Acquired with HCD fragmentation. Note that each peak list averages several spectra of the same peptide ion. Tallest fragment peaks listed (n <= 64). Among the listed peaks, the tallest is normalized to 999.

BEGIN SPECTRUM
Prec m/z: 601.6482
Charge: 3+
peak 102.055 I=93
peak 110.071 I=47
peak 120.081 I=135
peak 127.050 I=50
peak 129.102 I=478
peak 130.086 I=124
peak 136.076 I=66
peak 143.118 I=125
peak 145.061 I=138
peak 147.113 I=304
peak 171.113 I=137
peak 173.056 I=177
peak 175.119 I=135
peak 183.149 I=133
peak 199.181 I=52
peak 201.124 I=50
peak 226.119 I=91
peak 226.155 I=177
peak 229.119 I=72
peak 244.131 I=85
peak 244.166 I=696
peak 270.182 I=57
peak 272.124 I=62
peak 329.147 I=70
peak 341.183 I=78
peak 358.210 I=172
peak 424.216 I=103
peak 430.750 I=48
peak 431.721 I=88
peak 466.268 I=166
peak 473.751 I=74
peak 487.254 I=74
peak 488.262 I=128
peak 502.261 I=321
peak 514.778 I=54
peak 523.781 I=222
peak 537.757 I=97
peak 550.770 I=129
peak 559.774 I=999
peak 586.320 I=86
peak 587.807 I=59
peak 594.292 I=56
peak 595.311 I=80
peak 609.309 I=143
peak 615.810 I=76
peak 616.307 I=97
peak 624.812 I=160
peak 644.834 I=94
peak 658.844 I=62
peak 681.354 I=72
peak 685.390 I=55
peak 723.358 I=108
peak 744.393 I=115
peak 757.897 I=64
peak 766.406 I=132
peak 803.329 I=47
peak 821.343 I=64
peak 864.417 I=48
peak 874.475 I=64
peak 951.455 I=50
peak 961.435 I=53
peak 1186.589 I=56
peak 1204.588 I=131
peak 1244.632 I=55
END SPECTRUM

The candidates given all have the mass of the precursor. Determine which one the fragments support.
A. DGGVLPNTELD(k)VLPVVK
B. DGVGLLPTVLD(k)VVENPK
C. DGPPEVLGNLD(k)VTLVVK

DGVGLLPTVLD(k)VVENPK, labeled B.

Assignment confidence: very strong
Peak assignments: 102.06 is imm E; 129.10 is y1-H2O; 130.09 is y1-NH3; 145.06 is a2; 147.11 is y1; 173.06 is b2; 226.16 is y2-H2O; 244.13 is y4²⁺; 244.17 is y2; 270.18 is internal-VGL; 272.12 is b3; 329.15 is b4; 341.18 is y3-NH3; 358.21 is y3; 424.22 is b5-H2O; 487.25 is y4; 586.32 is y5; 615.81 is y11-H2O²⁺; 616.31 is y11-NH3²⁺; 624.81 is y11²⁺; 681.35 is y12²⁺; 685.39 is y6; 757.90 is y14-NH3²⁺; 766.41 is y14²⁺; 821.34 is y7-NH3; 951.46 is y8